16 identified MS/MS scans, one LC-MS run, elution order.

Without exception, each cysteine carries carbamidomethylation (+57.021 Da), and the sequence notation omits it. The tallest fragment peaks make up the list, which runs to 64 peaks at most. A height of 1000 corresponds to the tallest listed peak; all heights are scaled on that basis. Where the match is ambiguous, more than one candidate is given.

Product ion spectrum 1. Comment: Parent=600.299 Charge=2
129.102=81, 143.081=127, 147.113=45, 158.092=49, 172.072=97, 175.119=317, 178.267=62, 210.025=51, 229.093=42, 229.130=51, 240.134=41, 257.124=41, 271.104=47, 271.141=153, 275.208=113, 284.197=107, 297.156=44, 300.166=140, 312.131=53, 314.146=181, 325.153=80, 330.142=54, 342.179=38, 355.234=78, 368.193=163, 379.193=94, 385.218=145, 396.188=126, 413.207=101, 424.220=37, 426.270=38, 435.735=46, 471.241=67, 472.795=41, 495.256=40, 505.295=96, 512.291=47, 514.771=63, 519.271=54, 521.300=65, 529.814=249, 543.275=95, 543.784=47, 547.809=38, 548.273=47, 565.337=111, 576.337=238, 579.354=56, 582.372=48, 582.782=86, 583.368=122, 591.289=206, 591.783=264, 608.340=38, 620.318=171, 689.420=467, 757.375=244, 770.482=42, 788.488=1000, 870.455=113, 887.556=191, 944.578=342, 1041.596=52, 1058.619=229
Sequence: NGGTLHTCALR
ID confidence: 0.99
Elemental formula: C48H82N18O16S | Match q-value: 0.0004
Ion assignments:
ion	m/z
y1	175.119
precursor-NH3^2+	591.783
y6	757.375
precursor-H2O^2+	591.289
y5	620.318
y7	870.455
b2	172.072
y10^2+	543.275
y6^2+	379.193
y9^2+	514.771
b4	330.142
y4	519.271
b4-H2O	312.131
y1-NH3	158.092
y7^2+	435.735
b3	229.093
Apparently also in the isolation window: AANGVVLATEKK, charge 2, m/z 600.85; its peaks: b2 143.081, y1 147.113, b3 257.124, y2 275.208, b4 314.146, y4 505.295, y5 576.337, y6 689.420, y7 788.488, y8 887.556, y9 944.578, y10 1058.619

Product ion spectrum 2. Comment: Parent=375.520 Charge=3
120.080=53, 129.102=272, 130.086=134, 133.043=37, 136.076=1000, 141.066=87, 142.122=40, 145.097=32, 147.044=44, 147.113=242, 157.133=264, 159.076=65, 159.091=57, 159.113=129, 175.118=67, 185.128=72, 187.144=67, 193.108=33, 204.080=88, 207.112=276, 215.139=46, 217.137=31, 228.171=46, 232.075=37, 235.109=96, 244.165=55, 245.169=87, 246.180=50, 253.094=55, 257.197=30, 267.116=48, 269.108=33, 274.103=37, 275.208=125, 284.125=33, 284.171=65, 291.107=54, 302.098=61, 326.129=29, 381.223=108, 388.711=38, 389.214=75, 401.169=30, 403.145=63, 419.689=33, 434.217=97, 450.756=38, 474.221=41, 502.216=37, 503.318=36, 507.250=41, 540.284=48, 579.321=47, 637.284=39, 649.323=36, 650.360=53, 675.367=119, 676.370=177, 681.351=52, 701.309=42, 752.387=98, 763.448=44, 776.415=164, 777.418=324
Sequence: ADSVAWNPHK
ID confidence: 0.90
Elemental formula: C50H73N15O15 | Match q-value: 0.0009
Ion assignments:
ion	m/z
y1-H2O	129.102
y1	147.113
y1-NH3	130.086
y3	381.223
y6	752.387
a2	159.076
y2	284.171
imm. W	159.091
y5	681.351
b3	274.103

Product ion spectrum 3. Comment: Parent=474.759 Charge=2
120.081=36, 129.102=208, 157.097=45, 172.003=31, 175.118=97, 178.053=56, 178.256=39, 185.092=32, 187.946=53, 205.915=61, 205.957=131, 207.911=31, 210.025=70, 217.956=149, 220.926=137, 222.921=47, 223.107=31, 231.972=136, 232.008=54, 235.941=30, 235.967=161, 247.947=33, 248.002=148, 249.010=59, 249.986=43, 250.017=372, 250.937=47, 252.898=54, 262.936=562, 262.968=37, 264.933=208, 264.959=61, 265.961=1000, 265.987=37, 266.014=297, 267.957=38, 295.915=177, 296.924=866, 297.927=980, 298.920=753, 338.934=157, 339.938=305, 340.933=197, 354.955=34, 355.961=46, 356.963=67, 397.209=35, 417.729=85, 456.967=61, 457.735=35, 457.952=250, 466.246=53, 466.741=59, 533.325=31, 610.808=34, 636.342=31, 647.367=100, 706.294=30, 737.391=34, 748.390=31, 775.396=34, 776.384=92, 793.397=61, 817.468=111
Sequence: MGINVMKR
ID confidence: 0.90
Elemental formula: C39H73N13O10S2 | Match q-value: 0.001 | Source protein: Fatty acid-binding protein, intestinal (Fabp2, P55050)
Ion assignments:
ion	m/z
y7	817.468
y5	647.367
y1	175.118
precursor-NH3^2+	466.246
y4	533.325

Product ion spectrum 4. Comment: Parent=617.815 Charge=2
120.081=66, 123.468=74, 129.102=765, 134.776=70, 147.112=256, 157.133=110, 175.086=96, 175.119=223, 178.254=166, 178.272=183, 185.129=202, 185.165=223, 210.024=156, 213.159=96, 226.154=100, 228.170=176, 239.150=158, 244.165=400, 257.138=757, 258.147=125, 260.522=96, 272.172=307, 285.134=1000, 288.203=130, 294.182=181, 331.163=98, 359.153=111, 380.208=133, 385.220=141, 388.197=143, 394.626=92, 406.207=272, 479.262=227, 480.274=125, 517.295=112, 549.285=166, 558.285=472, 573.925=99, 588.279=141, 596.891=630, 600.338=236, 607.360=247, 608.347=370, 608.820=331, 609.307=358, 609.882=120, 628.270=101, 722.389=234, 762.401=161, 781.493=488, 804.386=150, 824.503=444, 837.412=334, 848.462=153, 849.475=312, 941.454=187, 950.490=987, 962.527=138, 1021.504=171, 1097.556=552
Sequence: HFLDDKGQFK
ID confidence: 0.99
Elemental formula: C57H83N15O16 | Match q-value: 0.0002
Ion assignments:
ion	m/z
b2	285.134
y8	950.490
y1-H2O	129.102
a2	257.138
y9	1097.556
precursor-NH3^2+	609.307
y7	837.412
precursor-H2O^2+	608.820
y1	147.112
y5	607.360
y6	722.389
y4	479.262
b8	941.454
y2	294.182
y9^2+	549.285
b3-H2O	380.208
b5	628.270
imm. F	120.081

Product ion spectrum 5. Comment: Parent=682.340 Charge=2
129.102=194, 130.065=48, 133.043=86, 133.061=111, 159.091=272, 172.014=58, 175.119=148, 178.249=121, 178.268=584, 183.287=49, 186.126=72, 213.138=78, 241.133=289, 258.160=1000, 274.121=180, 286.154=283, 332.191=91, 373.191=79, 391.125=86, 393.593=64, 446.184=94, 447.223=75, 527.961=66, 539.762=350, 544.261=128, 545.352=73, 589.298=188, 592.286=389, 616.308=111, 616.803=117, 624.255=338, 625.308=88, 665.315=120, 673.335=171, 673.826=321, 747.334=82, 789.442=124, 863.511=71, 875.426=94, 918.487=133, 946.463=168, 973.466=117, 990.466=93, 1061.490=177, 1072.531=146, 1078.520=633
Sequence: WVCETKLDKAN
ID confidence: 0.90
Elemental formula: C59H94N16O19S | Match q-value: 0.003 | Source protein: Asialoglycoprotein receptor 1 (Asgr1, P34927)
Ion assignments:
ion	m/z
a2	258.160
y9	1078.520
y9^2+	539.762
precursor-NH3^2+	673.826
b2	286.154
imm. W	159.091
y10^2+	589.298
y9-NH3	1061.490
precursor-H2O^2+	673.335
y8	918.487
y7	789.442
b10^2+	616.308
y1	133.061
b3	446.184
y3	332.191
internal CET	391.125
imm. C(cam)	133.043
y4	447.223

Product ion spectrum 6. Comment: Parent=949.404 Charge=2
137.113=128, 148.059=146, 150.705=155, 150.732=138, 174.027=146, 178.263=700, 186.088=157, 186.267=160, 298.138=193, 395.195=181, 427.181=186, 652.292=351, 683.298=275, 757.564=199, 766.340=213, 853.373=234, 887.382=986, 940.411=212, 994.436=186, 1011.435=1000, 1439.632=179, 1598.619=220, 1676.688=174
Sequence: AADPPAENSSAPEAEQGGAE
ID confidence: 0.90
Elemental formula: C76H116N22O35 | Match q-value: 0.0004 | Source protein: Y-box-binding protein 1 (Ybx1, P62960)
Ion assignments:
ion	m/z
b11	1011.435
y9	887.382
b7	652.292
b9	853.373
b8	766.340
b10	940.411
internal PEAE	427.181
internal PPAE	395.195
internal QG	186.088
y1	148.059

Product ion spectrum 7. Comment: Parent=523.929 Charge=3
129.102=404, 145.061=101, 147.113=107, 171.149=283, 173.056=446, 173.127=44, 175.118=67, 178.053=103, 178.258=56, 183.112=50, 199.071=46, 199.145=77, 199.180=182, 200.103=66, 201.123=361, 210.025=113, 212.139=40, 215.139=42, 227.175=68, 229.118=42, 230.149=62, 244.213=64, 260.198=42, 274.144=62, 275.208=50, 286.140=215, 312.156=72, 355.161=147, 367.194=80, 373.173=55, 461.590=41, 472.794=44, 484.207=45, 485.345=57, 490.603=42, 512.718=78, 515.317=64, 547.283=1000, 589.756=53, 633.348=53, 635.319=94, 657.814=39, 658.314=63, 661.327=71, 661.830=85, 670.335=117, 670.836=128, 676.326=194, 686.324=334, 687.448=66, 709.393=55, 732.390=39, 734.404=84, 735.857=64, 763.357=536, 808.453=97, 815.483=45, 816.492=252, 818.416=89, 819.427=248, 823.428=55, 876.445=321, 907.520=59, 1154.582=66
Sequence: VVGCSCVVVKDYGK
ID confidence: 0.99
Elemental formula: C67H112N18O21S2 | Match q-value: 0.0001 | Source protein: Small ribosomal subunit protein eS12 (Rps12, P63323)
Ion assignments:
ion	m/z
y1-H2O	129.102
y12^2+	686.324
a2	171.149
y1	147.113
y7	808.453
y3	367.194
b2	199.145
y10	1154.582
y13^2+	735.857
y8	907.520
y6	709.393
y11^2+	657.814

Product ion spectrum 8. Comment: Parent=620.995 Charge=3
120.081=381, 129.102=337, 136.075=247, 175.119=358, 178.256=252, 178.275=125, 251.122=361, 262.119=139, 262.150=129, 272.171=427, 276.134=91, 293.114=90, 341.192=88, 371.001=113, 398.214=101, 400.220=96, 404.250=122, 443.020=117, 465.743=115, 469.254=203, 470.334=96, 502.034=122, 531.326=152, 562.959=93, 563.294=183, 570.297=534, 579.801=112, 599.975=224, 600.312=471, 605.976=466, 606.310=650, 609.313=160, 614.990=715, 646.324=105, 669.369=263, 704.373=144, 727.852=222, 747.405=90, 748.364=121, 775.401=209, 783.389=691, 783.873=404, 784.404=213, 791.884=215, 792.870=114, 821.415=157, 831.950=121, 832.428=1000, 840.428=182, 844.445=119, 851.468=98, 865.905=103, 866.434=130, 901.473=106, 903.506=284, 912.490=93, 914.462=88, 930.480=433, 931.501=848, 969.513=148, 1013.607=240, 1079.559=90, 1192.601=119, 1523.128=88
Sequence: GRVVYEAGVFNVTAGHGK
ID confidence: 0.99
Elemental formula: C83H129N25O24 | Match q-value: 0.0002 | Source protein: Dihydropyrimidinase (Dpys, Q9EQF5)
Ion assignments:
ion	m/z
b8	832.428
b9	931.501
precursor-H2O^3+	614.990
y6	570.297
y9	930.480
imm. F	120.081
y1-H2O	129.102
a9	903.506
y7	669.369
imm. Y	136.075
b7	775.401
y5	469.254
b6	704.373
b11	1192.601
y9^2+	465.743
y4	398.214
y3	341.192
b9-NH3	914.462

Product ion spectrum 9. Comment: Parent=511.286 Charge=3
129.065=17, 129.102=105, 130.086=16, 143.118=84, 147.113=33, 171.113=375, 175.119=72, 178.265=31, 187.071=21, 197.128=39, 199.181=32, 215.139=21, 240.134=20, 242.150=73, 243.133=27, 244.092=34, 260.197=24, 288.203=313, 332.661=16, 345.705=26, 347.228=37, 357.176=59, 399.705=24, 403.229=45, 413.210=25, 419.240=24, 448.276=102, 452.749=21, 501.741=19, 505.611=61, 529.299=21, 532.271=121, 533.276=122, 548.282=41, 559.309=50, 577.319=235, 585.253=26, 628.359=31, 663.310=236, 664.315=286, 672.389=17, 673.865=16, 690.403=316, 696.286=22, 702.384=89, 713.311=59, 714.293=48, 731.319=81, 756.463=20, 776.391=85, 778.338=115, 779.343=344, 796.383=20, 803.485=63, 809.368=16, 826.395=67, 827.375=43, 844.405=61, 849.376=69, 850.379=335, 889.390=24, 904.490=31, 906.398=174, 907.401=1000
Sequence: KGLTEVKIDEFPR
ID confidence: 0.90
Elemental formula: C69H114N18O21 | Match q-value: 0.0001
Ion assignments:
ion	m/z
y5	663.310
y12^2+	702.384
y6	776.391
y1	175.119
precursor-NH3^3+	505.611
y4	548.282
y7	904.490
b6	628.359
y3	419.240
y7^2+	452.749
b5	529.299
b7	756.463
y11^2+	673.865
Apparently also in the isolation window: LGADMEDLR, charge 2, m/z 510.24; its peaks: b2 171.113, b3 242.150, y2 288.203, b4 357.176, y3 403.229, y4 532.271, y6 778.338, y7 849.376, y8 906.398

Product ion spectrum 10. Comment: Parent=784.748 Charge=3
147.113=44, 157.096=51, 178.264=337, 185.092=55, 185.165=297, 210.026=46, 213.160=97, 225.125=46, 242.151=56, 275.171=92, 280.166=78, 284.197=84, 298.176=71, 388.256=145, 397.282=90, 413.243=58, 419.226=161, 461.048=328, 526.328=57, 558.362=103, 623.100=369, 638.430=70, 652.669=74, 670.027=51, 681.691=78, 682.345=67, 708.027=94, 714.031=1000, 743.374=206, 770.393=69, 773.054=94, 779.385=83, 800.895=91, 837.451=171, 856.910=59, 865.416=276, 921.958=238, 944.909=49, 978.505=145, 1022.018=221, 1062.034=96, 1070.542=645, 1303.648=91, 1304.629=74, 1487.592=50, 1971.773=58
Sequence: LVPSLLEDKEYLDHQSGRPR
ID confidence: 0.90
Elemental formula: C103H166N30O33 | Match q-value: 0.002 | Source protein: Glycine N-acyltransferase-like protein (Gm4952, Q5FW57)
Ion assignments:
ion	m/z
y18^3+	714.031
y18^2+	1070.542
a2	185.165
y14^2+	865.416
y15^2+	921.958
y17^2+	1022.018
y7	837.451
y7^2+	419.226
y16^2+	978.505
b2	213.160
y18-NH3^2+	1062.034
y13^2+	800.895
internal PSL-H2O	280.166
internal PSL	298.176
y14-NH3^2+	856.910

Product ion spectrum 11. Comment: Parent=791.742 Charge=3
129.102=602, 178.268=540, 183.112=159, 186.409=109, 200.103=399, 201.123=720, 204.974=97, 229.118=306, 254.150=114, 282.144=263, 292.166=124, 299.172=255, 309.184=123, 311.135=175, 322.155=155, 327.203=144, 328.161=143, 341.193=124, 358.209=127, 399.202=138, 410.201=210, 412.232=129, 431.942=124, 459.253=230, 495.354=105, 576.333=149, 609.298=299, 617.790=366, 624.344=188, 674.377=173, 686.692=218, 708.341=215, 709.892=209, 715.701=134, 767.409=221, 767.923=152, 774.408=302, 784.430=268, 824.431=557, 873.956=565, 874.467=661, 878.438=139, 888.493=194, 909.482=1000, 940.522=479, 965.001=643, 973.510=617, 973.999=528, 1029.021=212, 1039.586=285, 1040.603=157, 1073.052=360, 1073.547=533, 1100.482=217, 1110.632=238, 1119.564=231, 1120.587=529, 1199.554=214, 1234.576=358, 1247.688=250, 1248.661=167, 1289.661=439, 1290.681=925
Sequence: EVAQQAVDADVHAVGVSTLAAGHK
ID confidence: 0.99
Elemental formula: C101H165N31O35 | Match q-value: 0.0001 | Source protein: Methylmalonyl-CoA mutase, mitochondrial (Mmut, P16332)
Ion assignments:
ion	m/z
y19^2+	909.482
a2	201.123
y20-NH3^2+	965.001
y20^2+	973.510
y1-H2O	129.102
y18^2+	873.956
y17^2+	824.431
y22^2+ M+1	1073.547
y10	940.522
internal AQ	200.103
y22^2+	1073.052
b2	229.118
b6-H2O	609.298
y11	1039.586
y8	784.430
b3-H2O	282.144
internal VAQ	299.172
y13	1247.688
y12	1110.632
y8-NH3	767.409
b14-H2O^2+	708.341
y21-NH3^2+	1029.021
b4-H2O	410.201
y13^2+	624.344
internal AVGV	327.203
internal AQQ	328.161
internal AQQA	399.202
y4	412.232
y3	341.193

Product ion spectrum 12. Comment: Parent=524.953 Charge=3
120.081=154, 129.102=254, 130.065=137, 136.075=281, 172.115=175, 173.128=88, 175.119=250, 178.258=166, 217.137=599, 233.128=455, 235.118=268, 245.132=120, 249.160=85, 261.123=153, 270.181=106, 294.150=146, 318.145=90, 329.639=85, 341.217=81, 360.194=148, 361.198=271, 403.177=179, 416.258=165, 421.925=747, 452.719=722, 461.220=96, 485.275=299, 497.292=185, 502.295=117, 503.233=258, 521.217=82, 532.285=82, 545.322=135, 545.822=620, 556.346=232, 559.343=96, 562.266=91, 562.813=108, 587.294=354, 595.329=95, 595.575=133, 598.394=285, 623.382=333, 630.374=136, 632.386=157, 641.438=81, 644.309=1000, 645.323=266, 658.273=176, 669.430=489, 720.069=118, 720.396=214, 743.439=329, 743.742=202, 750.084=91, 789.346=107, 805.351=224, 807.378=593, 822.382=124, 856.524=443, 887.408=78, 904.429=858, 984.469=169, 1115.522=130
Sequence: SKGVILAPYGPEWR
ID confidence: 0.99
Elemental formula: C74H113N19O19 | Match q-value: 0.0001 | Source protein: Cytochrome P450 2D26 (Cyp2d26, Q8CIM7)
Ion assignments:
ion	m/z
y5	644.309
y7	904.429
y7^2+	452.719
y6	807.378
b7	669.430
y4	587.294
b10-NH3^2+	485.275
b6	598.394
imm. Y	136.075
y2	361.198
y1	175.119
y4^2+	294.150
internal GVI	270.181
internal PYG	318.145
a7	641.438
y7-NH3	887.408

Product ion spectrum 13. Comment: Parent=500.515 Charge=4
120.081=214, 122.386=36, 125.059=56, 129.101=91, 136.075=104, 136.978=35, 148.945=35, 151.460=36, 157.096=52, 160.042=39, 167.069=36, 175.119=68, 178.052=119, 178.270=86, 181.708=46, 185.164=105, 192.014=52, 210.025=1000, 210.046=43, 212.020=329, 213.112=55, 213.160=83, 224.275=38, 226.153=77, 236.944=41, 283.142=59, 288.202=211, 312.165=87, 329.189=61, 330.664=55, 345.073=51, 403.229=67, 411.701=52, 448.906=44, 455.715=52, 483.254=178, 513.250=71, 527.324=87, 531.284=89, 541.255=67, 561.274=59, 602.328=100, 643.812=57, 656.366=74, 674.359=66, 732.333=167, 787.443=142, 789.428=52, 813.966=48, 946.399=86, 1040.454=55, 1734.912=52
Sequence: GGHFAAFEEPKLLAQDIR
ID confidence: 0.90
Elemental formula: C91H139N25O26 | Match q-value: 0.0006 | Source protein: Epoxide hydrolase 1 (Ephx1, Q9D379)
Ion assignments:
ion	m/z
imm. F	120.081
y2	288.202
y5	602.328
y4	531.284
y9^2+	527.324
b9	946.399
y11^2+	656.366
y1	175.119
b6	541.255
y3	403.229

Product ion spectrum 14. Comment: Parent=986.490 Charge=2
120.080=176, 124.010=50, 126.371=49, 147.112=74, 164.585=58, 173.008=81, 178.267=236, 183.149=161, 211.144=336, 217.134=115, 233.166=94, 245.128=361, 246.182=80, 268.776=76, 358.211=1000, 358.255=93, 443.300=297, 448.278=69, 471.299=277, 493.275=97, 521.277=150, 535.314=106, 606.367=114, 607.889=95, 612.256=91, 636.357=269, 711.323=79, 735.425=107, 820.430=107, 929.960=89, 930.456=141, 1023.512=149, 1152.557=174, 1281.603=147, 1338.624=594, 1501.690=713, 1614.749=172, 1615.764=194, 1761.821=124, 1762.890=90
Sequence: LPFIYGEECQVTSTTVK
ID confidence: 0.99
Elemental formula: C88H138N20O29S | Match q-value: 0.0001 | Source protein: NADPH-dependent 3-keto-steroid reductase Hsd3b5 (Hsd3b5, Q61694)
Ion assignments:
ion	m/z
b3	358.211
y13	1501.690
y12	1338.624
internal PF	245.128
b2	211.144
a4	443.300
b4	471.299
y6	636.357
y14 M+1	1615.764
imm. F	120.080
y10	1152.557
y14	1614.749
a2	183.149
internal PFIY	521.277
y9	1023.512
y11	1281.603
y16^2+ M+1	930.456
y15	1761.821
internal PF-CO	217.134
b7	820.430
y7	735.425
y5	535.314
y16^2+	929.960
y2	246.182
y1	147.112
y4	448.278

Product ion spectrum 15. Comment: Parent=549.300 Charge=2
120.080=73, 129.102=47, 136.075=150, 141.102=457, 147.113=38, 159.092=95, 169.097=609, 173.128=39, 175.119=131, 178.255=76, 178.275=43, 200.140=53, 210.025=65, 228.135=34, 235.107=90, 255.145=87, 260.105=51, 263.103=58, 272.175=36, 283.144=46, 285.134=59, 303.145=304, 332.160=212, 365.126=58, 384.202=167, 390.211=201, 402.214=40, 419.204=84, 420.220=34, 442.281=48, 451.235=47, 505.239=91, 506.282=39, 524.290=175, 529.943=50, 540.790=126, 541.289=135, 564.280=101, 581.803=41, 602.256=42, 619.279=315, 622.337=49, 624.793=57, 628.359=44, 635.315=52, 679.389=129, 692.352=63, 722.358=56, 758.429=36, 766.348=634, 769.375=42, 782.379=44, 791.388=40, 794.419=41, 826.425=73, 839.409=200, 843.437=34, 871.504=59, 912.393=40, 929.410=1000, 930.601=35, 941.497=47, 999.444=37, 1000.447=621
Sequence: RFDFLFPR
ID confidence: 0.90
Elemental formula: C54H76N14O11 | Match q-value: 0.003 | Source protein: 7-alpha-hydroxycholest-4-en-3-one 12-alpha-hydroxylase (Cyp8b1, O88962)
Ion assignments:
ion	m/z
precursor-NH3^2+ M+1	541.289
y1	175.119
y5	679.389
precursor-NH3^2+	540.790
y2-NH3	255.145
b3	419.204
b6	826.425
imm. F	120.080
y7	941.497
y6	794.419
y3-NH3	402.214
y2	272.175

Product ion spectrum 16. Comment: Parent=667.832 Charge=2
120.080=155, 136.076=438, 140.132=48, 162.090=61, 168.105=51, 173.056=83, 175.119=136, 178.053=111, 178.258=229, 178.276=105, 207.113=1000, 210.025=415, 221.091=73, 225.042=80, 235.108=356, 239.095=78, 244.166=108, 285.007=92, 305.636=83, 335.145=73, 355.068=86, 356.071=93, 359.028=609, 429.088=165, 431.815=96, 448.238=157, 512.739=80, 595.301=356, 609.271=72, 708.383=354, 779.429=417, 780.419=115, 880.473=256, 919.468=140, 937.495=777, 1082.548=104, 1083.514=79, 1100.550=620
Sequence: SFYGTALFLCR
ID confidence: 0.99
Elemental formula: C62H91N15O16S | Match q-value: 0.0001 | Source protein: Fatty acid synthase (Fasn, P19096)
Ion assignments:
ion	m/z
a2	207.113
y8	937.495
y9	1100.550
imm. Y	136.076
y6	779.429
b2	235.108
y4	595.301
y5	708.383
y7	880.473
y3	448.238
imm. F	120.080
y8-H2O	919.468
y1	175.119
y9-H2O	1082.548
y9-NH3	1083.514
y2	335.145
internal YG	221.091
b6-H2O	609.271

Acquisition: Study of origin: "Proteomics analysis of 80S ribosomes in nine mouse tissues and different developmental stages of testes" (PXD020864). The sample was prepared from Mus musculus. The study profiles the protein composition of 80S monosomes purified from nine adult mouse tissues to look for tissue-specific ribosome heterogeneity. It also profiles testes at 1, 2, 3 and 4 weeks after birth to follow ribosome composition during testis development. Proteins were proteolysed with trypsin. Run on Orbitrap Fusion Lumos, fragmented with HCD.